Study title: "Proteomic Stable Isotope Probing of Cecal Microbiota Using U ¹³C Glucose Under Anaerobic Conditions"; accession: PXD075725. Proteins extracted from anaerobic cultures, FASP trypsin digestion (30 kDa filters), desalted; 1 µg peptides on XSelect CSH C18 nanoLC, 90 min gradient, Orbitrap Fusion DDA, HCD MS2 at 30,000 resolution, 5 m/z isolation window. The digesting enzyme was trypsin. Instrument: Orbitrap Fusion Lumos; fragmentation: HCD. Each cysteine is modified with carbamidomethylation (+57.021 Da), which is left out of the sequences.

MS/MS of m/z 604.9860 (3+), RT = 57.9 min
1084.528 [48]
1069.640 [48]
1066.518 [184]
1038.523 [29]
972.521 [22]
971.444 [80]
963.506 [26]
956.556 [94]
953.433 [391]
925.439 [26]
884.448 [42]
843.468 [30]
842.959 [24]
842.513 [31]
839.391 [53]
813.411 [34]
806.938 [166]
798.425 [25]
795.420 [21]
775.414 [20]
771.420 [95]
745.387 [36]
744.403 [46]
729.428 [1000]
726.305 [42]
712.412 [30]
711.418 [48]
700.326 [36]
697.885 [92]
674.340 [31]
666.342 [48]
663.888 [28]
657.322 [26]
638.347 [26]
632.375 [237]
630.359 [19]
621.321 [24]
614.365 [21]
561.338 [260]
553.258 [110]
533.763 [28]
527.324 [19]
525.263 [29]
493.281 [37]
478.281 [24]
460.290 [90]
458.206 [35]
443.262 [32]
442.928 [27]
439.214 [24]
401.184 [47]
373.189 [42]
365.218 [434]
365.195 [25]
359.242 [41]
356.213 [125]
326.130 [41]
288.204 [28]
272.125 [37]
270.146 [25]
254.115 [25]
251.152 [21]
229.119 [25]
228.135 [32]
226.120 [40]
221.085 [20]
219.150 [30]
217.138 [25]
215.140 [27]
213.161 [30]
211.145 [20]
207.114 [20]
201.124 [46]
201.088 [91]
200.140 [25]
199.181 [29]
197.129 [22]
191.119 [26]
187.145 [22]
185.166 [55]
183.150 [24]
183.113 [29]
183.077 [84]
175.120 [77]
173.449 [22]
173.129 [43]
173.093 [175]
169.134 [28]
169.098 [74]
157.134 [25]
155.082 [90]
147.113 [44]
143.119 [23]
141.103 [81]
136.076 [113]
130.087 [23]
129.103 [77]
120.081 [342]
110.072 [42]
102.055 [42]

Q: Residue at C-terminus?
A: Arginine (R).

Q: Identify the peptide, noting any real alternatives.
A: EAAFGMHLNIPATTAIR [very high]

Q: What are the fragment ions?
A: 175.120 y1 | 288.204 y2 | 359.242 y3 | 460.290 y4 | 561.338 y5 | 632.375 y6 | 729.428 y7 | 365.218 y7++ | 842.513 y8 | 956.556 y9 | 1069.640 y10 | 697.885 y13++ | 771.420 y14++ | 806.938 y15++ | 201.088 b2 | 272.125 b3 | 971.444 b9 | 1084.528 b10 | 443.262 y4-NH3 | 614.365 y6-H2O | 711.418 y7-H2O | 356.213 y7-H2O++ | 798.425 y15-NH3++ | 183.077 b2-H2O | 254.115 b3-H2O | 401.184 b4-H2O | 458.206 b5-H2O | 726.305 b7-H2O | 839.391 b8-H2O | 953.433 b9-H2O | 1066.518 b10-H2O | 533.763 b10-H2O++ | 102.055 a1 | 173.093 a2 | 141.103 int PA-CO | 169.098 int PA | 183.150 int IP-CO | 200.140 int LN-CO | 211.145 int IP | 228.135 int LN | 251.152 int HL | 270.146 int PAT | 326.130 int GMH | 365.195 int HLN | 439.214 int GMHL | 478.281 int HLNI | 110.072 immonium H | 120.081 immonium F

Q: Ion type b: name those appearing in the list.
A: b2, b3, b9 and b10.

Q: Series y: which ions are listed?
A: y1, y2, y3, y4, y5, y6, y7, y8, y9, y10, y13, y14 and y15.